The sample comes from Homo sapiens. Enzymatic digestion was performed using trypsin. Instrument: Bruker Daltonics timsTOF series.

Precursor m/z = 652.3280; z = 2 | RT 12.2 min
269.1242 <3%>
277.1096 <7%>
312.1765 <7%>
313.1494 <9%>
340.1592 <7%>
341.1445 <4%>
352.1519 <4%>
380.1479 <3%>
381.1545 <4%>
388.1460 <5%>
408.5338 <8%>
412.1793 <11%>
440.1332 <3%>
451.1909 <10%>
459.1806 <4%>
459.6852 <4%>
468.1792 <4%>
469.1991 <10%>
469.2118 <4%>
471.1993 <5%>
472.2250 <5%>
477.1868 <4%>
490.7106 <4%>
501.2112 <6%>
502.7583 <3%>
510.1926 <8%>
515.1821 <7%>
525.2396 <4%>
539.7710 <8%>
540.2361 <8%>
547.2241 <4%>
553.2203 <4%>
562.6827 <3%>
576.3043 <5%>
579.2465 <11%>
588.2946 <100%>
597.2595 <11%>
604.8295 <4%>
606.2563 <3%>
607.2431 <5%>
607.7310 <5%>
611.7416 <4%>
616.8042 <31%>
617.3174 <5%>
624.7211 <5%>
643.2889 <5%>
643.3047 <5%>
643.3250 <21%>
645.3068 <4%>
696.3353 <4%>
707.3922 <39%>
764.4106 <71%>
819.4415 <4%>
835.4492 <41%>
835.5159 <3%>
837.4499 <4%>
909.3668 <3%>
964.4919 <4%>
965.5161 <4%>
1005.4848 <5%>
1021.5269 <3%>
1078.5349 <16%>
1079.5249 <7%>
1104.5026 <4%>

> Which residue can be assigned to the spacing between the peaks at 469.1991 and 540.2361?
The residue matching the gap of 71.0370 is alanine (A), residue mass 71.0371.

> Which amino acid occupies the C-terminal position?
That is arginine (R).

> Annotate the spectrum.
| m/z | ion |
|---|---|
| 269.1242 | GPGG internal |
| 312.1765 | y2 |
| 340.1592 | b5 |
| 341.1445 | PGGE internal |
| 412.1793 | PGGEA internal |
| 451.1909 | b6-18 |
| 469.1991 | b6 |
| 539.7710 | y12^2 |
| 540.2361 | b7 |
| 579.2465 | b8-18 |
| 588.2946 | y13^2 |
| 597.2595 | b8 |
| 616.8042 | y14^2 |
| 643.3250 | precursor-18^2 |
| 707.3922 | y7 |
| 764.4106 | y8 |
| 835.4492 | y9 |
| 964.4919 | y10 |
| 1078.5349 | y12 |

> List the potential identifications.
AGPGGEAGPGGALHR
Reliability: 0.99

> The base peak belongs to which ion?
Ion y13^2 is the peak at m/z 588.2946: the last 13 residues (PGGEAGPGGALHR), charge 2+.

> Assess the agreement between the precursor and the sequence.
The computed m/z is 652.3287; the error is therefore -1.1 ppm.

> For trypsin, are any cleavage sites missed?
Missed cleavages: none.

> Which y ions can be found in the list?
y2, y7, y8, y9, y10, y12, y13 and y14.